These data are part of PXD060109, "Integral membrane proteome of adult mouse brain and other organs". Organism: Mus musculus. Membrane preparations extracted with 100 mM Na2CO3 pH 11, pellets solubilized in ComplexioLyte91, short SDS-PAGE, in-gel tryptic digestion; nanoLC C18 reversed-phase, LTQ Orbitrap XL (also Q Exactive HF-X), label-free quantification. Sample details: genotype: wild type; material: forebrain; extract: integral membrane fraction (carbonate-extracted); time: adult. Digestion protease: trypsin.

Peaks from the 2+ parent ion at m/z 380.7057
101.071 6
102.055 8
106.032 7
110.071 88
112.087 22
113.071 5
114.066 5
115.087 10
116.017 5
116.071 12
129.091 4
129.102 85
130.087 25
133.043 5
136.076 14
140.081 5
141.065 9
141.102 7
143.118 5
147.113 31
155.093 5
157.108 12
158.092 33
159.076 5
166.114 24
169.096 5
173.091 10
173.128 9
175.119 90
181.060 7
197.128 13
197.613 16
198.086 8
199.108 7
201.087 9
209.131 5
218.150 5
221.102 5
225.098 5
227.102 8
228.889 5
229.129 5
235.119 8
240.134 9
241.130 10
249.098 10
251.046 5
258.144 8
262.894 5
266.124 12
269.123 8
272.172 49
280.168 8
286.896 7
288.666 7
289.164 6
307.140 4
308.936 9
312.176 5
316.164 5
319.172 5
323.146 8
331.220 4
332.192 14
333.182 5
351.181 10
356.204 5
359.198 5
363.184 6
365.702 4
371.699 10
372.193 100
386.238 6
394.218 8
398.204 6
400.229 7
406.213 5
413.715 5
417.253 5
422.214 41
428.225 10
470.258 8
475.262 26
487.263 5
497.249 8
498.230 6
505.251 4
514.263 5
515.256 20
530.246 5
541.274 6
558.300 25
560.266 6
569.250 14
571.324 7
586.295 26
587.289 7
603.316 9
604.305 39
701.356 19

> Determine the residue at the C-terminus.
Arginine, symbol R.

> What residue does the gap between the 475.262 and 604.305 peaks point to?
The spacing of 129.043 matches glutamate (E), whose residue mass is 129.043.

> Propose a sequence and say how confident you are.
REAASAR - near certain

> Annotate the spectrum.
175.119 y1, 475.262 y5, 604.305 y6, 428.225 b4, 515.256 b5, 586.295 b6, 157.108 y1-H2O, 158.092 y1-NH3, 229.129 y2-NH3, 316.164 y3-NH3, 269.123 b2-NH3, 497.249 b5-H2O, 498.230 b5-NH3, 400.229 a4, 487.263 a5, 558.300 a6, 371.699 precursor-H2O 2+, 372.193 precursor-NH3 2+, 102.055 immonium E, 112.087 immonium R-NH3

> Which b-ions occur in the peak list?
b4, b5 and b6.

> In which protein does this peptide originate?
Immunoglobulin superfamily member 8 (Igsf8, Q8R366), residues 418 to 424.

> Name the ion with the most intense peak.
What appears at m/z 372.193 is precursor-NH3 2+, namely the whole peptide after loss of ammonia.

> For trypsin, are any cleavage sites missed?
1; cleavage was missed after R1.